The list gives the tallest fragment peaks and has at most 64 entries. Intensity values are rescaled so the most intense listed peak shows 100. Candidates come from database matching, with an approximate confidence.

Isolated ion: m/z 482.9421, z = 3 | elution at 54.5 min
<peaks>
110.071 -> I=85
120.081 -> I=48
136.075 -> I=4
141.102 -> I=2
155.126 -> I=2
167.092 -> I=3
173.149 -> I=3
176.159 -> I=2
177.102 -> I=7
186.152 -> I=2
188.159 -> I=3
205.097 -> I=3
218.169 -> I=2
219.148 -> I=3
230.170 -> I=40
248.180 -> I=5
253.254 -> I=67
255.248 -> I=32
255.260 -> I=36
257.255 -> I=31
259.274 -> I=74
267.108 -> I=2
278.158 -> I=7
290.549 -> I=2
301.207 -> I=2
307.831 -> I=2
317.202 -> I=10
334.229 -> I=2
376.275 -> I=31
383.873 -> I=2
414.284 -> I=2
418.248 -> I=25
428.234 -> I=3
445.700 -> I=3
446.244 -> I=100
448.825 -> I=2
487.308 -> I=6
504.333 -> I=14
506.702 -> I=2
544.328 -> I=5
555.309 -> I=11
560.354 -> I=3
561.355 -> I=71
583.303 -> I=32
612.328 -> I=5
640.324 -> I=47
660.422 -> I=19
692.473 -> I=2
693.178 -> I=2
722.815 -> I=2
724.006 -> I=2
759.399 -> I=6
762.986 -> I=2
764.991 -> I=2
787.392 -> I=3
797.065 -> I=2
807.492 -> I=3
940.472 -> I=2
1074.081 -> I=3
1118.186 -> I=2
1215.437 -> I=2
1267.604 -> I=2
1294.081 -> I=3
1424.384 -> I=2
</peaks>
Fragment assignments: {"376.275": "y1+ +K[TMT6plex]", "504.333": "y2+ +Q", "561.355": "y3+ +G", "660.422": "y4+ +V", "807.492": "y5+ +F", "317.202": "b1+ +[TMT6plex]-S", "446.244": "b2+ +E", "583.303": "b3+ +H", "640.324": "b4+ +G", "787.392": "b5+ +F", "487.308": "y2-NH3+", "544.328": "y3-NH3+", "428.234": "b2-H2O+", "418.248": "a2+", "555.309": "a3+", "612.328": "a4+", "759.399": "a5+", "177.102": "int GF-CO", "205.097": "int GF", "267.108": "int EH", "110.071": "Imm-H", "120.081": "Imm-F", "230.170": "whole tag"}
Candidate: [TMT6plex]-SEHGFVGQK[TMT6plex] (very strong)
Elemental formula: C59[13C]8H105N15[15N]2O18 | Calculated monoisotopic mass: 1445.8033 Da | Precursor mass error: +0.8 ppm | Intensity explained: 64% | Cleavages seen: 8 of 8 | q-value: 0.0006 | Measured neutral mass: 1445.804 Da | Stretches of unproven order: none

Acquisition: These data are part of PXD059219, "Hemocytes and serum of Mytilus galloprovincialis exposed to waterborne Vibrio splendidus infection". Derived from Mytilus galloprovincialis. Sample details: run type: fraction series; material: hemocytes; tmt mix: 5 control and 5 Vibrio splendidus infected pools; fraction: high pH fraction 5. The peptides come from proteins digested with trypsin. Instrument for these spectra: LTQ Orbitrap Elite.